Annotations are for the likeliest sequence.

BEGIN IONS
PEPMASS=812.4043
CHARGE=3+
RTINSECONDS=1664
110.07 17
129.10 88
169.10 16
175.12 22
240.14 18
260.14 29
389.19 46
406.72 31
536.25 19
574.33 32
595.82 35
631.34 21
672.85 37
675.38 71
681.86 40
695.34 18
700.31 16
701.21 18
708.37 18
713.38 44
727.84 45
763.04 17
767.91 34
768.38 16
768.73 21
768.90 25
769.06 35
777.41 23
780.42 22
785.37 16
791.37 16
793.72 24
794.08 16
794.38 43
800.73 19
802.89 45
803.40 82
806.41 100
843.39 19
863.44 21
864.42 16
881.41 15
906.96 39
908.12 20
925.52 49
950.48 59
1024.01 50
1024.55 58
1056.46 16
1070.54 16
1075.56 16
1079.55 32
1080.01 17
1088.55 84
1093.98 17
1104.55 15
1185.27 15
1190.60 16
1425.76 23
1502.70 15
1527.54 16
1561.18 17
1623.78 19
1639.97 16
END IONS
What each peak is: 110.07 -> imm H; 175.12 -> y1; 260.14 -> b2; 389.19 -> b3; 406.72 -> y7++; 536.25 -> b4; 574.33 -> y5; 675.38 -> y6; 713.38 -> y13++; 768.90 -> y14-NH3++; 777.41 -> y14++; 806.41 -> parent-H2O+++; 863.44 -> y16++; 906.96 -> y17++; 925.52 -> y8; 950.48 -> y18++; 1024.01 -> y19++; 1079.55 -> y20-H2O++; 1080.01 -> y20-NH3++; 1088.55 -> y20++; 1425.76 -> y13; 1623.78 -> b15
Best match: MKEFSSTAQGNTEVIHTGTLQR - firm, 99%
Modified residues: none | Molecular formula: C102H167N31O36S | Bonds covered: 12 of 21 | Stretches of unproven order: M1-K2, T7-A8, G10-V14, G18-Q21

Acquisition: Sample details: run type: standard. Tandem mass spectra were obtained by HCD. Material: synthetic peptides.